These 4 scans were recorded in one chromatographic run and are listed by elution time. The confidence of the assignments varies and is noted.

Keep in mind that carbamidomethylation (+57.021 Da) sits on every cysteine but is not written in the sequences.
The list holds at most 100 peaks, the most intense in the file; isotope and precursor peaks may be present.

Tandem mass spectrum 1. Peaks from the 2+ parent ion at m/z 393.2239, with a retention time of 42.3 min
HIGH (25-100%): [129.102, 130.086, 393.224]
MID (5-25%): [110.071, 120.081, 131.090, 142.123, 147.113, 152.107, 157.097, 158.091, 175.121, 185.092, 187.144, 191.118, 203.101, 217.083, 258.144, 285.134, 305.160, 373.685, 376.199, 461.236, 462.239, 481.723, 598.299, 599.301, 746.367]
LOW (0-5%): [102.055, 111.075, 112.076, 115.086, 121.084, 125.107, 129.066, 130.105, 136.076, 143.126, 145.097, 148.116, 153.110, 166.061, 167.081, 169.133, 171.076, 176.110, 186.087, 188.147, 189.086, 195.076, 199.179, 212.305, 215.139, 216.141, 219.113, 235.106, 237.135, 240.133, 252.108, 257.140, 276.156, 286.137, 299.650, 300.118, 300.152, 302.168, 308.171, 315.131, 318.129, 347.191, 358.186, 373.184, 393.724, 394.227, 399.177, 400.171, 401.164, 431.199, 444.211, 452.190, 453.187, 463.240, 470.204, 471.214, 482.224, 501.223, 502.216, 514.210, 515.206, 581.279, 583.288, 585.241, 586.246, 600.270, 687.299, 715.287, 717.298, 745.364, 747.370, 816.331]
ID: no confident match
Measured neutral mass: 784.433 Da

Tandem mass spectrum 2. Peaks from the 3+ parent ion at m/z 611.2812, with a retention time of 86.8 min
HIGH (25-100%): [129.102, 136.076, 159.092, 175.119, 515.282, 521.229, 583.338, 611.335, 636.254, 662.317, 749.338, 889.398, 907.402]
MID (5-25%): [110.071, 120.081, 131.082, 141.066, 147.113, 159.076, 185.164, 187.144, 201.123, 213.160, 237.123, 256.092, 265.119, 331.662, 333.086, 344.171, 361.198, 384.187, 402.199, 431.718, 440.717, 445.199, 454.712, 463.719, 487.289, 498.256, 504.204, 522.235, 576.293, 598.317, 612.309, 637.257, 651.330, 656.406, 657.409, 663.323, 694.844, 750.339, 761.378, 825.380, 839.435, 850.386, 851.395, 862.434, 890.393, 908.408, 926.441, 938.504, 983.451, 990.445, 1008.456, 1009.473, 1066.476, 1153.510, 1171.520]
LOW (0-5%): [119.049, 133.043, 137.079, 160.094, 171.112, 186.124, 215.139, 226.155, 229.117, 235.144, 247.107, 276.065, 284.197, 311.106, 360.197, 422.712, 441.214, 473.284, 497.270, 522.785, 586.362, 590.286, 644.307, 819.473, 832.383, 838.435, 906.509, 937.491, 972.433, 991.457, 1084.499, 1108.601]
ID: unknown
Measured neutral mass: 1830.822 Da

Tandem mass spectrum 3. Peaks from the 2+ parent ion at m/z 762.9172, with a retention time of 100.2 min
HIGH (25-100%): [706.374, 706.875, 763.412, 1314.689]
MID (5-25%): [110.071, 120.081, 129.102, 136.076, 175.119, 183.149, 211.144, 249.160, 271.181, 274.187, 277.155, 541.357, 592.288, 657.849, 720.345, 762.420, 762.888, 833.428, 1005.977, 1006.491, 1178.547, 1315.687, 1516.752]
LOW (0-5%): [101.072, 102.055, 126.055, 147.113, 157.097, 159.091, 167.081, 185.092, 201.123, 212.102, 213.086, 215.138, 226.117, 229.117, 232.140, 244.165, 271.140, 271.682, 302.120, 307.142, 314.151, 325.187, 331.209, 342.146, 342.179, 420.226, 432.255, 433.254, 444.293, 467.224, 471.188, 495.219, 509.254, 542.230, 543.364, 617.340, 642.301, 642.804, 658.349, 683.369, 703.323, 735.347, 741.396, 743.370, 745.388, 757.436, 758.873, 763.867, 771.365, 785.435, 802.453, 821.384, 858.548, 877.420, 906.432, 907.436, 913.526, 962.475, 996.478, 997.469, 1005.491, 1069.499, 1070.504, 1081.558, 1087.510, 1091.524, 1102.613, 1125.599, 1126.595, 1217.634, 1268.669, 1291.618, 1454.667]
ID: none found
Measured neutral mass: 1523.820 Da

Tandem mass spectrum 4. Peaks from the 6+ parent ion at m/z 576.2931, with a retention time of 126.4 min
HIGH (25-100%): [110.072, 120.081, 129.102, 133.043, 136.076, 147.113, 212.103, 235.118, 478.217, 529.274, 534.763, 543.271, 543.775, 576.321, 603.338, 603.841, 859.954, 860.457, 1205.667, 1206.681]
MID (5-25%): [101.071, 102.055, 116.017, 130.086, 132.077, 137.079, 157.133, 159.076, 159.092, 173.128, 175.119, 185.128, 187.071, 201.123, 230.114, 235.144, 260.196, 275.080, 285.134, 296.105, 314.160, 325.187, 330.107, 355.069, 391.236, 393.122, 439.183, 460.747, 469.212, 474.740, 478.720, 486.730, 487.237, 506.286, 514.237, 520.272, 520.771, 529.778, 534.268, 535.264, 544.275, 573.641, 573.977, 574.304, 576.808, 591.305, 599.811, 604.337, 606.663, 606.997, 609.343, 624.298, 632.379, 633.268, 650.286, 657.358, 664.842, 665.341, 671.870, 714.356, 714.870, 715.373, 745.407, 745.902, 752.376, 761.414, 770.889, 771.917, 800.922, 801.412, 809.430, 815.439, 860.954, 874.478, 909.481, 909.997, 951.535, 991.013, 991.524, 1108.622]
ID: no reliable match
Measured neutral mass: 3451.715 Da

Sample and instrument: Material from Mus musculus was analysed. Sample conditions: genotype: wild type; material: spleen; extract: integral membrane fraction (carbonate-extracted); time: adult. Enzyme used for proteolysis: trypsin.